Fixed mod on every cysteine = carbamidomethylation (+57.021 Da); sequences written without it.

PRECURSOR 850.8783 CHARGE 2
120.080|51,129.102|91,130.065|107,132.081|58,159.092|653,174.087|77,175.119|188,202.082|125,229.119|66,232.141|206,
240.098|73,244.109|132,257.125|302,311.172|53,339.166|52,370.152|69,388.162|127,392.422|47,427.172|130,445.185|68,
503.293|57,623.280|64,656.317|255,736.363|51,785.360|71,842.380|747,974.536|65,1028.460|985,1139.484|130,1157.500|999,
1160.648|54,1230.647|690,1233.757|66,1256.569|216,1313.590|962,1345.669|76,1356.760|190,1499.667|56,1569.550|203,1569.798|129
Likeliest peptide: NSWGVEWGENGYFR (very strong)
Modified residues: none
Chemical formula: C78H101N21O23
Monoisotopic mass: 1699.7379 Da
Intensity explained: 70%
Residues whose order the peaks leave open: N1-S2, N10-F13
Marked peaks: 175.12 [y1+]; 656.32 [y5+]; 785.36 [y6+]; 842.38 [y7+]; 1028.46 [y8+]; 1157.50 [y9+]; 1256.57 [y10+]; 1313.59 [y11+]; 1499.67 [y12+]; 202.08 [b2+]; 388.16 [b3+]; 445.19 [b4+]; 1139.48 [y9-H2O+]; 370.15 [b3-H2O+]; 427.17 [b4-H2O+]; 174.09 [a2+]; 229.12 [int. VE]; 244.11 [int. WG]; 120.08 [Imm-F]; 159.09 [Imm-W]

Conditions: Taxonomy: Schistosoma mansoni. Recorded for this sample: material: esophageal fragment; time: adult, 45 days after mouse infection. Protease: trypsin.